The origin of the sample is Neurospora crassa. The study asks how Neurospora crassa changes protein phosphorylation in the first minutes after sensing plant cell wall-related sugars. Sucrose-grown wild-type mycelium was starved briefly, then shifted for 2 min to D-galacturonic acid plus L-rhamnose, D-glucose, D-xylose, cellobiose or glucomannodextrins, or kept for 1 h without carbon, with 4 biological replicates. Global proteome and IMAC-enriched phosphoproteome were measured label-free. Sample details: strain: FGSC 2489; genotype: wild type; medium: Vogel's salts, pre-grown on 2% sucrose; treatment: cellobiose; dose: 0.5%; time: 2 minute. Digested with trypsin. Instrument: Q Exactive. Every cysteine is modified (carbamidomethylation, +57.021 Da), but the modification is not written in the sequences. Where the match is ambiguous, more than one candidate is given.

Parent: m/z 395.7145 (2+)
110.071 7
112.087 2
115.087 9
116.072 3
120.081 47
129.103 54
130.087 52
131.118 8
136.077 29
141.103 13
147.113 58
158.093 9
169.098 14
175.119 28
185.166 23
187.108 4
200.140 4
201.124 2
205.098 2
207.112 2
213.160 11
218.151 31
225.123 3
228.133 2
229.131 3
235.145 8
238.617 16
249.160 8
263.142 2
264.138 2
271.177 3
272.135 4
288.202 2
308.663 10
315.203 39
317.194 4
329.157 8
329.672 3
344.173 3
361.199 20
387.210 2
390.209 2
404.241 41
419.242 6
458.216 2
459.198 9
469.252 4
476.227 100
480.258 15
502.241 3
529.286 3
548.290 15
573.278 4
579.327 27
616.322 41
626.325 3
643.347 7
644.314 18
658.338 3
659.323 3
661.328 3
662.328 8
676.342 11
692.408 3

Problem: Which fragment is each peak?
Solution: 147.113 y1 +K, 218.151 y2 +A, 315.203 y3 +P, 643.347 y6 +GRD, 205.098 b2 +FG, 361.199 b3 +R, 476.227 b4 +D, 238.617 b4(2+), 573.278 b5 +P, 644.314 b6 +A, 129.103 y1-H2O, 130.087 y1-NH3, 200.140 y2-H2O, 201.124 y2-NH3, 626.325 y6-NH3, 344.173 b3-NH3, 458.216 b4-H2O, 459.198 b4-NH3, 616.322 a6, 141.103 int. PA-CO, 169.098 int. PA, 272.135 int. RD, 329.157 int. GRD, 112.087 imm. R-NH3, 120.081 imm. F

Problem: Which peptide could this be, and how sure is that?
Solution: FGRDPAK
ID confidence: 99%

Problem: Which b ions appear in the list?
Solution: b2, b3, b4, b5 and b6.